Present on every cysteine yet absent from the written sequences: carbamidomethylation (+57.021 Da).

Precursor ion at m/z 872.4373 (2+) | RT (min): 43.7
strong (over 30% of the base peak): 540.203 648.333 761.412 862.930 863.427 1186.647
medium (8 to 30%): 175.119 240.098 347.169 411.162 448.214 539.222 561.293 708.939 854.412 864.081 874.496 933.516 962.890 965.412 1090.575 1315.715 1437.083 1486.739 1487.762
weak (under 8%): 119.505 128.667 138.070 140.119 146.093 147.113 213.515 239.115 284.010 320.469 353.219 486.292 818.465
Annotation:
863.427 prec-NH3 2+
1186.647 y_11
862.930 prec-H2O 2+
540.203 b_5-NH3
648.333 y_6
761.412 y_7
347.169 y_3
874.496 y_8
240.098 b_2-NH3
411.162 b_4-NH3
1486.739 y_14
539.222 b_5-H2O
175.119 y_1
448.214 y_4
561.293 y_5
239.115 b_2-H2O
Assignment: QQGNEPSQILSLTGDR via the M+1 peak (prob. 90%)
Modified residues: none
Formula: C71H119N23O28
Matched intensity: 78%
Cleavages seen: 9 of 15
Protein: Nucleoporin Nup43 (NUP43, Q8NFH3)
Species: Homo sapiens
Neutral mass: 1742.860 Da (M+1 peak)
Stretches of unproven order: G3-E5, P6-Q8, G14-D15

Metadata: The sample was obtained from Homo sapiens. The peptides come from proteins digested with trypsin. Fragmented using HCD.